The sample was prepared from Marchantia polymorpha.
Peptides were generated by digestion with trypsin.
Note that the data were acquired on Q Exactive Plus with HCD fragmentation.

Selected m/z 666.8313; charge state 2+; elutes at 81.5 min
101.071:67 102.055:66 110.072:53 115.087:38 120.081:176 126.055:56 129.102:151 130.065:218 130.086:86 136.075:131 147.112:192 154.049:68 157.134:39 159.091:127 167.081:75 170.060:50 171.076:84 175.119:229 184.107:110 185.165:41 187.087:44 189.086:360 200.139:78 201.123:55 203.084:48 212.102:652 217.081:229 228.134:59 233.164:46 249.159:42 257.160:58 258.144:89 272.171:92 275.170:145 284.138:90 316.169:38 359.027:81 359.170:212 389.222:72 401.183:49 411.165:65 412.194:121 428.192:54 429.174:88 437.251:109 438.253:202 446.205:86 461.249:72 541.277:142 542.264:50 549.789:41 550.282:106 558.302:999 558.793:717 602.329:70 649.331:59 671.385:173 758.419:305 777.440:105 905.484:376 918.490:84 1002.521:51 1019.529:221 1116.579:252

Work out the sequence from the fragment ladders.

For the precursor at m/z 666.8313 in charge state 2+, the neutral mass is 1331.648 Da.

From a start of water plus a proton (19.018), the y ions read from the C-terminal end:
y1 147.112: +128.094 = K
y2 275.170: +128.058 = Q
y3 461.249: +186.079 = W
y4 558.302: +97.053 = P
y5 671.385: +113.083 = L/I
y6 758.419: +87.034 = S
y7 905.484: +147.065 = F
y8 1019.529: +114.045 = N
y9 1116.579: +97.050 = P
Delta (MH+ - last y): 216.08 = a gap that may be D + T, or E + S (this step gives no order)

These steps get as far as <gap 216.08>PNFSLPWQK, leaving the gaps open. Each L may be isoleucine.

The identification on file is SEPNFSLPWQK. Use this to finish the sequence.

The gap of 216.08 is SE, calculated 216.075.
The peptide's calculated mass is 1331.651 Da.

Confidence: very strong
Explained peaks: Q immonium 101.07; E immonium 102.06; F immonium 120.08; y1-H2O+ 129.10; y1-NH3+ 130.09; y1+ 147.11; W immonium 159.09; int PN-CO 184.11; a2+ 189.09; int SL 201.12; int PN 212.10; b2+ 217.08; y2-H2O+ 257.16; y2-NH3+ 258.14; y2+ 275.17; int PW 284.14; int PNF 359.17; int PWQ 412.19; int PNFS 446.21; y3+ 461.25; y4-NH3+ 541.28; y9-H2O++ 549.79; y9-NH3++ 550.28; y4+ 558.30; y9++ 558.79; y5+ 671.39; y6+ 758.42; y7+ 905.48; y8+ 1019.53; y9+ 1116.58